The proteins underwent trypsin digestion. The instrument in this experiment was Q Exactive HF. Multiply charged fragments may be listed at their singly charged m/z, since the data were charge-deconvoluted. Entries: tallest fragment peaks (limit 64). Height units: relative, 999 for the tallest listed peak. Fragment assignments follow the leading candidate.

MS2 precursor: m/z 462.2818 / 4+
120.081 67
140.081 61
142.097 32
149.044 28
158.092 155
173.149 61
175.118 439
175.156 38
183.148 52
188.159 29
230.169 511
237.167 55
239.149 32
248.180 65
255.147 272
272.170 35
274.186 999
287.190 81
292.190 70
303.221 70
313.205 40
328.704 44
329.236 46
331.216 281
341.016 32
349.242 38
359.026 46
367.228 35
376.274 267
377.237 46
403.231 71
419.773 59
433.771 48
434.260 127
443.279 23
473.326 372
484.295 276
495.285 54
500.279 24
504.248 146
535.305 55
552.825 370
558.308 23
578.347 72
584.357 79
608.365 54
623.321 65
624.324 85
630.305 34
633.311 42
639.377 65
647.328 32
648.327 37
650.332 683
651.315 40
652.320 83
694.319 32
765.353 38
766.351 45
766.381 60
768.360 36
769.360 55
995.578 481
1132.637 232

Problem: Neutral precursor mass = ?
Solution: The expression (m/z − 1.00728) × 4 evaluates to 1845.098 Da.

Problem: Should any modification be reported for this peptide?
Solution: Modified: yes (a TMT 6/10/11-plex tag on the N-terminus and a TMT 6/10/11-plex tag on K12).

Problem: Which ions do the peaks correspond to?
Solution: [(230.17, "intact tag"), (995.58, "b7"), (473.33, "y2"), (376.27, "y1"), (1132.64, "b8"), (584.36, "y3-NH3"), (639.38, "b4-NH3"), (237.17, "y2 2+"), (433.77, "b6 2+"), (329.24, "b1"), (328.70, "b4 2+"), (443.28, "b2"), (558.31, "b8-NH3 2+")]

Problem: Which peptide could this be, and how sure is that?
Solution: [TMT6plex]-VNGRPLEHIQPK[TMT6plex], 0.99

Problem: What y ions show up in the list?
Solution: y1 and y2.

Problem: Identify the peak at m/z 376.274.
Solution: The peak at m/z 376.274 belongs to y1, i.e. the last residue (K), charge 1+.